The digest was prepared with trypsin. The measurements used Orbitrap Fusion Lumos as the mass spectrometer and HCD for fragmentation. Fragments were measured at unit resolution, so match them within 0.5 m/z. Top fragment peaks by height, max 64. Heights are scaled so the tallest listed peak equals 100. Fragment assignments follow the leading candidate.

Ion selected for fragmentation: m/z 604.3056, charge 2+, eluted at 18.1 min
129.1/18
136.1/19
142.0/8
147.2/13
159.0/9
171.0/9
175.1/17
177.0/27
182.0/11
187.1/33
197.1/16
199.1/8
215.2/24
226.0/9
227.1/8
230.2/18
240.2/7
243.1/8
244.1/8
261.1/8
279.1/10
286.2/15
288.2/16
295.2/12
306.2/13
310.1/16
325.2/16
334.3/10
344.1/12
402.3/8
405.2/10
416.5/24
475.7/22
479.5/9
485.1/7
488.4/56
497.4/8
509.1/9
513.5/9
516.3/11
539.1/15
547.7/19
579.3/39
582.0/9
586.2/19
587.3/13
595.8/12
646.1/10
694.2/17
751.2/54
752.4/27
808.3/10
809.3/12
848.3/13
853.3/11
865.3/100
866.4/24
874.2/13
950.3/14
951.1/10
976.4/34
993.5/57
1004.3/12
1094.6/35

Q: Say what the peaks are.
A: imm Y = 136.1, y1 = 175.1, a2 = 187.1, b2-H2O = 197.1, b2 = 215.2, y2 = 288.2, b3-H2O = 325.2, y3 = 416.5, y8-H2O²⁺ = 488.4, y9²⁺ = 547.7, y4 = 579.3, y5 = 694.2, y6 = 751.2, y6 M+1 = 752.4, y7 = 865.3, y7 M+1 = 866.4, y8-NH3 = 976.4, y8 = 993.5, y9 = 1094.6

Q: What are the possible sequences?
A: ITQNGDYQLR [confident, 99%]

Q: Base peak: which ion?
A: You are looking at y7 at m/z 865.3, which corresponds to the last 7 residues (NGDYQLR), charge 1+.